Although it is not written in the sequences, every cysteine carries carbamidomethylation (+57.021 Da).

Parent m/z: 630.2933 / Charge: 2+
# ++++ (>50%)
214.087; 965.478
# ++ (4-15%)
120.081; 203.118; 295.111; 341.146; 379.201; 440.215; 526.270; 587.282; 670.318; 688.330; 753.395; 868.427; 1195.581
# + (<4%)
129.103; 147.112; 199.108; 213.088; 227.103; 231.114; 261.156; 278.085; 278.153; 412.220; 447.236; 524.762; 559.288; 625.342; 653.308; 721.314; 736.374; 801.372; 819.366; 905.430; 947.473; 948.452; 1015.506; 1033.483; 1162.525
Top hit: FM(+15.99)PDQVFTMK
Posterior probability: 0.99
Mods: oxidation on M2 | Molecular formula: C57H86N12O16S2 | Calculated mass: 1258.5726 Da | Backbone bonds with an ion: 8 of 9
Fragment matches: 965.478 y8; 120.081 imm(F); 526.270 y4; 341.146 internal PDQ; 440.215 internal PDQV; 753.395 y6; 587.282 internal PDQVF; 868.427 y7; 295.111 b2; 670.318 b6-64; 688.330 internal PDQVFT; 379.201 y3; 736.374 y6-17; 625.342 y5; 947.473 y8-18; 278.153 y2; 147.112 y1; 213.088 internal PD; 231.114 b2-64; 129.103 y1-18; 948.452 y8-17

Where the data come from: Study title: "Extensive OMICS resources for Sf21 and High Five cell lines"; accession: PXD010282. Species in the dataset: Spodoptera frugiperda and Trichoplusia ni. Sample conditions: strain: High Five; material: cells; extract: tryptic peptides, high pH reversed-phase prefractionated; method: MaxQuant Andromeda peak list, HCD FTMS. For digestion, trypsin was used. Multiply charged fragments may be listed at their singly charged m/z, since the data were charge-deconvoluted.